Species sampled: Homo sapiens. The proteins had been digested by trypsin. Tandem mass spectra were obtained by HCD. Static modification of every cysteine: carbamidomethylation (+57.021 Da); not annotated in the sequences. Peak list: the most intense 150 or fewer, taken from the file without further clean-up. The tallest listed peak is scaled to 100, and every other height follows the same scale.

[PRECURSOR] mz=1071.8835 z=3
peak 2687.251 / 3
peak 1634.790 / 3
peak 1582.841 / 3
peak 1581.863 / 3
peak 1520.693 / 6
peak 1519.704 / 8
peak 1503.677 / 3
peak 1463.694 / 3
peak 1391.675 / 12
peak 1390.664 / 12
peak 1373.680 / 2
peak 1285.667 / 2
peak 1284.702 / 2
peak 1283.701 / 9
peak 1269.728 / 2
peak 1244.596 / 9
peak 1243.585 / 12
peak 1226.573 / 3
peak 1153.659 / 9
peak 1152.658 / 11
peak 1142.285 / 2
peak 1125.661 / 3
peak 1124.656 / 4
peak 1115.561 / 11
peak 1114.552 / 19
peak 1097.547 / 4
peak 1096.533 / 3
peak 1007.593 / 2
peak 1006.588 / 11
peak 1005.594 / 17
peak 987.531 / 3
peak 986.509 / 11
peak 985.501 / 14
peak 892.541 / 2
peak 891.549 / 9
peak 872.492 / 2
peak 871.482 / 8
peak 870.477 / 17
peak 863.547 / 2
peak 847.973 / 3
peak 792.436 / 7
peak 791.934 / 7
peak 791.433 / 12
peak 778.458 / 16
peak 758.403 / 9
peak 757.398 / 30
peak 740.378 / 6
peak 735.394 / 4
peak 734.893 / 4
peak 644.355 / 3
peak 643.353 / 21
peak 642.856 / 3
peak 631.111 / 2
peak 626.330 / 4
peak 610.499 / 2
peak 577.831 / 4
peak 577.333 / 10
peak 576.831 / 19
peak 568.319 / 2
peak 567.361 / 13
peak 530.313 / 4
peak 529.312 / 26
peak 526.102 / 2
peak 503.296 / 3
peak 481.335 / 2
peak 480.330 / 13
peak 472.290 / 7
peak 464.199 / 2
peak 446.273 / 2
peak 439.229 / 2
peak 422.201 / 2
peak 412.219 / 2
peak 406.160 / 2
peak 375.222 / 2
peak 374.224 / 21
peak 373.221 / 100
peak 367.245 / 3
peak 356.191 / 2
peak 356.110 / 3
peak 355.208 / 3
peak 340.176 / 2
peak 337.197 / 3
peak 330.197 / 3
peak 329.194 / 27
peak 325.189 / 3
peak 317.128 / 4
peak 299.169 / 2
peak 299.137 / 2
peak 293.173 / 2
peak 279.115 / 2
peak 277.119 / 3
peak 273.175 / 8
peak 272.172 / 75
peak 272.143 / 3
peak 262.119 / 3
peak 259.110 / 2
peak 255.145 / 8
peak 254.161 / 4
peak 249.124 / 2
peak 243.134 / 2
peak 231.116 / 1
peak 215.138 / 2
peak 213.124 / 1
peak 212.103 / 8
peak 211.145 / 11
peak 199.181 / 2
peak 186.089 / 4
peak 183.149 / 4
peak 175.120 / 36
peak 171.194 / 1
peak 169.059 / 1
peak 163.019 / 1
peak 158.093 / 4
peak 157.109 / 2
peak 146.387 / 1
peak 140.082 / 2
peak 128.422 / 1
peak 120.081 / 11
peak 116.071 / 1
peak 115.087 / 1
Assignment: RPIISPNLNFMGQLLEFEEDLNNGVTPR (prob. 0.99)
PTMs: none
Cleavages seen: 24 of 27
Protein match: Dual specificity protein phosphatase 10 (DUSP10, Q9Y6W6)
Residues: 442-469
Organism: Homo sapiens
Precursor neutral mass: 3212.629 Da
Residues whose order the peaks leave open: R1-P2, P6-N7, G12-Q13
Fragment assignments:
120.081,F immonium
157.109,y1-H2O+
158.093,y1-NH3+
175.120,y1+
183.149,PI-CO internal
186.089,GQ internal
211.145,PI internal
212.103,PN internal
215.138,LE-CO internal
243.134,LE internal
249.124,EF-CO internal
254.161,b2+
255.145,y2-NH3+
259.110,EF-H2O internal
262.119,NF internal
272.172,y2+
273.175,y2+ isotope
277.119,EF internal
279.115,FM internal
299.137,SPN internal
299.169,GQL internal
317.128,MGQ internal
325.189,PNL internal
355.208,y3-H2O+
356.191,y3-NH3+
367.245,b3+
373.221,y3+
374.224,y3+ isotope
406.160,EFE internal
412.219,ISPN internal
439.229,PNLN internal
446.273,b8++
464.199,FMGQ internal
472.290,y4+
480.330,b4+
481.335,b4+ isotope
503.296,b9++
529.312,y5+
530.313,y5+ isotope
567.361,b5+
568.319,b10-NH3++
576.831,b10++
577.333,b10++ isotope
577.831,b10++ 2nd isotope
626.330,y6-NH3+
643.353,y6+
644.355,y6+ isotope
734.893,b13++
735.394,b13++ isotope
740.378,y7-NH3+
757.398,y7+
758.403,y7+ isotope
778.458,b7+
791.433,b14++
791.934,b14++ isotope
792.436,b14++ 2nd isotope
847.973,b15++
863.547,a8+
870.477,y8+
871.482,y8+ isotope
872.492,y8+ 2nd isotope
891.549,b8+
985.501,y9+
986.509,y9+ isotope
1005.594,b9+
1006.588,b9+ isotope
1007.593,b9+ 2nd isotope
1096.533,y10-H2O+
1114.552,y10+
1115.561,y10+ isotope
1124.656,a10+
1125.661,a10+ isotope
1152.658,b10+
1153.659,b10+ isotope
1226.573,y11-NH3+
1243.585,y11+
1244.596,y11+ isotope
1283.701,b11+
1284.702,b11+ isotope
1390.664,y12+
1391.675,y12+ isotope
1519.704,y13+
1581.863,b14+